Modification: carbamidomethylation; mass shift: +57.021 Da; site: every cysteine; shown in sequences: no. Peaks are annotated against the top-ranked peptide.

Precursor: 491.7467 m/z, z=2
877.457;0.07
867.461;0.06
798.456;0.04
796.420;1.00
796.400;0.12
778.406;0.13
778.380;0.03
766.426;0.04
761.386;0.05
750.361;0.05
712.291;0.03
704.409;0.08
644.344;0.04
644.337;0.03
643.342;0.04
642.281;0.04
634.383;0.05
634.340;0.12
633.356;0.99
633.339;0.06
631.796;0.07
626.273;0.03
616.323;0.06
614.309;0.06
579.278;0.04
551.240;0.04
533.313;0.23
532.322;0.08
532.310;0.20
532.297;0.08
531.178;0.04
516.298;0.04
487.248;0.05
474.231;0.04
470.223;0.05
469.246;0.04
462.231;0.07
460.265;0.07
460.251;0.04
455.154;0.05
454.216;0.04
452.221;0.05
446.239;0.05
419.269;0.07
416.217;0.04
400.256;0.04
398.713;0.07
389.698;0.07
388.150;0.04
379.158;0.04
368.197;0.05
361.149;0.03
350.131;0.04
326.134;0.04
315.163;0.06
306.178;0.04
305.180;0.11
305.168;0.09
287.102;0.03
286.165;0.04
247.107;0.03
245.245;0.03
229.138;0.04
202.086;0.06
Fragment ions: 305.180: y3, 350.131: b3, 361.149: int. YTN-H2O, 379.158: int. YTN, 398.713: y7++, 400.256: y4-H2O, 416.217: int. TNIS, 532.310: y5, 616.323: y6-NH3, 633.356: y6, 778.406: y7-H2O, 796.420: y7, 867.461: y8
Suggested sequence: DAYTNISAK
Estimated probability: 99%
Not ruled out: none close
PTMs: none
Theoretical neutral mass: 981.4767 Da
Intensity explained: 50%
Bond coverage: 5 of 8
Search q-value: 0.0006
Taxon: Candidatus Lokiarchaeum
Neutral mass: 981.479 Da
Residues the ladder does not order: N5-I6, S7-K9

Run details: Taxonomy: Candidatus Lokiarchaeum ossiferum. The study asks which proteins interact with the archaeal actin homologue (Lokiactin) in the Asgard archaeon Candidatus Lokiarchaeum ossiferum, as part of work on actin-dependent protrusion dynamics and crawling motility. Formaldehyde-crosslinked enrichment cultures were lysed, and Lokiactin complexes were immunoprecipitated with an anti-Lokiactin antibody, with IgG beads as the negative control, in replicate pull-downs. The digest was prepared with trypsin. The measurements were made on timsTOF HT.